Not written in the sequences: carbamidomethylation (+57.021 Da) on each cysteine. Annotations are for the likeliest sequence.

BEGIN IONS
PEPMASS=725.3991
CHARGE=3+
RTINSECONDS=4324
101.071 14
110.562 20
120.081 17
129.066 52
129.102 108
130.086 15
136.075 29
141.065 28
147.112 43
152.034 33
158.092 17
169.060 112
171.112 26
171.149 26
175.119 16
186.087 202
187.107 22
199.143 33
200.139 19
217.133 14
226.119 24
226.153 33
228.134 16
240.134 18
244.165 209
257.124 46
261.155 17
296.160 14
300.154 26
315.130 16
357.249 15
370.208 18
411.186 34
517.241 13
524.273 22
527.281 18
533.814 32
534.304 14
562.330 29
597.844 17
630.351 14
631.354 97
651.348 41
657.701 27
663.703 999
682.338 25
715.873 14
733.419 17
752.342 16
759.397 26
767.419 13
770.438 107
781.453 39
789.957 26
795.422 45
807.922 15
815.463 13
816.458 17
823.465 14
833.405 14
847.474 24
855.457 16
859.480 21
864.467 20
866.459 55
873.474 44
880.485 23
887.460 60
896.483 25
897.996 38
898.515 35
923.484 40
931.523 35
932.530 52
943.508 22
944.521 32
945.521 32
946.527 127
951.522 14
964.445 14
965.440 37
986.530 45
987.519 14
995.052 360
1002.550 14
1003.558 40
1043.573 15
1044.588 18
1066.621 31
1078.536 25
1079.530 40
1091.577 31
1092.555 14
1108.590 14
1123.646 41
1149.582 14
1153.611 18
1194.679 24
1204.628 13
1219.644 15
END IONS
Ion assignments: y1 +K = 147.112, y2 +P = 244.165, y3 +L = 357.249, y7 = 770.438, y10 +PAK = 1066.621, y10++ = 533.814, y11 +G = 1123.646, y11++ = 562.330, y12 +A = 1194.679, y12++ = 597.844, y15++ +SAL = 733.419, y16++ +L = 789.957, y17++ +D = 847.474, y18++ +T = 897.996, y19++ +P = 946.527, y19+++ = 631.354, y20++ +P = 995.052, y20+++ = 663.703, b2 +GQ = 186.087, y1-H2O = 129.102, y1-NH3 = 130.086, y2-H2O = 226.153, y16-NH3++ = 781.453, y20-NH3++ = 986.530, b2-NH3 = 169.060, a2 = 158.092, int(AGP) = 226.119, int(PPT) = 296.160, int(PPTD) = 411.186, int(PPTDL) = 524.273, int(PQSTL) = 527.281, imm(Q) = 101.071
Sequence: GQPPTDLSALAGPAKPQSTLPK
Estimated confidence: 99%
Mods: none
Formula: C96H160N26O31
Calculated mass: 2173.1743 Da
Precursor error: +0.5 ppm
Backbone bonds with an ion: 13 of 21

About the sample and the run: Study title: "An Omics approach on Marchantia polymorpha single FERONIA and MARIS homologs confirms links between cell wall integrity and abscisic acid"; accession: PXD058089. In terms of species, the sample is from Marchantia polymorpha. Experimental condition: run type: fraction series; material: thallus with rhizoids; pooled conditions: Tak-1, Tak-2, Mpfer-1, Mpmri-1; extract: strong cation exchange fractionation; fraction: SCX fraction 5. The digestion used trypsin. Mass spectrometer Q Exactive Plus, fragmentation HCD.